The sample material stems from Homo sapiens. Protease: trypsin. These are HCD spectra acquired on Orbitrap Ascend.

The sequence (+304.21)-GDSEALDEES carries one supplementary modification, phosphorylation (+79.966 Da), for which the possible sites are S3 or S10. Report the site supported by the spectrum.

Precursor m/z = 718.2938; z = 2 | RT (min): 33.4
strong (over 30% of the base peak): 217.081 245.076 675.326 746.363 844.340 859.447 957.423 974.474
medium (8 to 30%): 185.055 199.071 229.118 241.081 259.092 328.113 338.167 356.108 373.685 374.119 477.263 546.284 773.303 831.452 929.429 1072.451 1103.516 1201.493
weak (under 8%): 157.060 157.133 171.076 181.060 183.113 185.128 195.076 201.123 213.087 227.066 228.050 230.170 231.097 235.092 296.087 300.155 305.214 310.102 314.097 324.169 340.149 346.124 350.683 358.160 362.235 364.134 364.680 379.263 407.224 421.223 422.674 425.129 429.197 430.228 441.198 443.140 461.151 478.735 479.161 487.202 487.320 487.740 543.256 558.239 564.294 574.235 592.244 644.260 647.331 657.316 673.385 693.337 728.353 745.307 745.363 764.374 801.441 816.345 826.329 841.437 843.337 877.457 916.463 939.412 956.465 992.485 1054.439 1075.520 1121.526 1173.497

Evidence: b4 at 773.303, b5 at 844.340 and b6 at 957.423. Fits S3. Does not fit S10. The site is S3, and the peptide is written (+304.21)-GDS(+79.97)EALDEES.

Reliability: near certain
Assignments:
ion	m/z
y2	235.092
y3	364.134
y4	479.161
y5	592.244
b1	362.235
b2	477.263
b3	644.260
b4	773.303
b5	844.340
b6	957.423
b7	1072.451
b8	1201.493
y2-H2O	217.081
y3-H2O	346.124
y4-H2O	461.151
y5-H2O	574.235
b3-H3PO4	546.284
b4-H3PO4	675.326
b5-H3PO4	746.363
b5-H2O	826.329
b6-H3PO4	859.447
b6-H2O	939.412
b7-H3PO4	974.474
b7-H2O	1054.439
b8-H3PO4	1103.516
a4	745.307
a5	816.345
a6	929.429
a8	1173.497
int(AL-CO)	157.133
int(AL)	185.128
int(LD-CO)	201.123
int(DE-H2O)	227.066
int(LD)	229.118
int(EE-CO)	231.097
int(EE-H2O)	241.081
int(DE)	245.076
int(EE)	259.092
int(ALD)	300.155
int(LDE-H2O)	340.149
int(DEE-H2O)	356.108
int(LDE)	358.160
int(DEE)	374.119
int(EALD)	429.197
int(LDEE)	487.202
intact tag	305.214